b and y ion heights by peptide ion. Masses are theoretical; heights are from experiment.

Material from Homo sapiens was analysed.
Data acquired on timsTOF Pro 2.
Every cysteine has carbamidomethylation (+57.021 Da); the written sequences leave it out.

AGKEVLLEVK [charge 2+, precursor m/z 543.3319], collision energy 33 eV
246.181=394 <y2>
375.224=551 <y3>
386.203=685 <b4>
485.272=465 <b5>
488.308=779 <y4>
598.356=567 <b6>
601.392=567 <y5>
700.460=575 <y6>
711.440=409 <b7>
829.503=748 <y7>
840.483=1000 <b8>
939.551=315 <b9>
957.598=205 <y8>
1014.619=220 <y9>

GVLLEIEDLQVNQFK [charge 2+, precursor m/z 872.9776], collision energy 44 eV
270.181=1000 <b3>
294.181=322 <y2>
383.265=289 <b4>
422.240=239 <y3>
512.308=622 <b5>
536.283=444 <y4>
625.392=645 <b6>
635.351=511 <y5>
754.435=428 <b7>
763.410=256 <y6>
869.461=867 <b8>
876.494=211 <y7>
982.546=411 <b9>
991.521=567 <y8>
1110.604=317 <b10>
1120.563=800 <y9>
1209.672=228 <b11>
1233.647=389 <y10>
1323.715=233 <b12>
1362.690=700 <y11>
1451.774=250 <b13>
1475.774=111 <y12>
1588.858=267 <y13>

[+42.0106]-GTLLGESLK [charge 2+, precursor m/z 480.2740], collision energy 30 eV
260.197=414 <y2>
314.171=396 <b3>
427.255=489 <b4>
646.377=1000 <y6>
700.351=220 <b7>
759.461=625 <y7>
813.435=260 <b8>

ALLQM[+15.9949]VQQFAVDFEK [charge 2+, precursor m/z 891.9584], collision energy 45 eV
573.307=1000 <b5>
637.319=861 <y5>
1111.542=631 <y9>
1245.666=923 <b11>
1485.704=569 <y12>

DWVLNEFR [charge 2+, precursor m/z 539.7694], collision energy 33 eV
302.114=480 <b2>
322.187=525 <y2>
401.182=307 <b3>
451.230=238 <y3>
514.266=198 <b4>
565.273=277 <y4>
678.357=664 <y5>
777.425=1000 <y6>
963.505=178 <y7>

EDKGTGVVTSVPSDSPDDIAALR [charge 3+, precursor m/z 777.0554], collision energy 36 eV
359.240=384 <y3>
430.277=405 <y4>
435.738=574 <y8 2+>
444.227=589 <b9 2+>
479.254=311 <y9 2+>
487.743=363 <b10 2+>
537.277=816 <b11 2+>
543.361=421 <y5>
588.262=542 <b6>
628.810=1000 <y12 2+>
629.320=542 <b13 2+>
658.388=305 <y6>
678.344=511 <y13 2+>
687.331=374 <b7>
730.349=395 <b15 2+>
772.384=379 <y15 2+>
773.415=311 <y7>
786.399=274 <b8>
870.468=274 <y8>
871.452=389 <y17 2+>
887.447=389 <b9>
957.500=458 <y9>
974.479=232 <b10>
1072.527=284 <y10>
1073.547=616 <b11>
1159.559=163 <y11>
1256.612=211 <y12>
1257.632=311 <b13>
1355.680=111 <y13>

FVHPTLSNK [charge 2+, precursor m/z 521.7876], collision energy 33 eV
261.156=741 <y2>
348.188=667 <y3>
384.203=704 <b3>
461.272=472 <y4>
562.320=185 <y5>
582.303=519 <b5>
659.372=1000 <y6>
695.388=556 <b6>
782.420=444 <b7>
796.431=519 <y7>
895.500=472 <y8>
896.462=713 <b8>

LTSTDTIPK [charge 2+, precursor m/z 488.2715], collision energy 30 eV
215.139=208 <b2>
244.166=161 <y2>
357.250=163 <y3>
403.219=221 <b4>
458.297=279 <y4>
518.246=103 <b5>
573.324=148 <y5>
619.293=171 <b6>
674.372=352 <y6>
761.404=528 <y7>
862.452=1000 <y8>

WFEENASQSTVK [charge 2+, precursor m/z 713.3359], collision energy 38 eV
246.181=307 <y2>
334.155=943 <b2>
347.229=493 <y3>
434.261=643 <y4>
463.198=579 <b3>
562.320=529 <y5>
592.240=686 <b4>
649.352=628 <y6>
706.283=729 <b5>
720.389=643 <y7>
777.320=257 <b6>
834.432=1000 <y8>
963.474=800 <y9>
1092.517=872 <y10>
1239.585=836 <y11>

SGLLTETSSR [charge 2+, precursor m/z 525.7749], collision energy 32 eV
258.145=597 <b3>
450.231=335 <y4>
579.273=733 <y5>
680.321=1000 <y6>
702.367=148 <b7>
789.399=557 <b8>
793.405=216 <y7>
876.431=392 <b9>
906.489=290 <y8>

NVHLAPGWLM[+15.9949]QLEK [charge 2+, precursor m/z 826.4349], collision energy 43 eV
276.155=1000 <y2>
351.178=552 <b3>
464.262=719 <b4>
535.299=792 <b5>
664.333=771 <y5>
689.373=969 <b7>
875.452=708 <b8>
988.536=417 <b9>
1117.571=708 <y9>
1188.608=635 <y10>
1263.630=208 <b11>
1301.692=333 <y11>
1376.714=208 <b12>

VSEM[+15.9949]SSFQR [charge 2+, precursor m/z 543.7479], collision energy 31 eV
450.246=628 <y3>
463.186=388 <b4>
537.278=915 <y4>
624.310=644 <y5>
771.345=837 <y6>
900.388=1000 <y7>
987.420=783 <y8>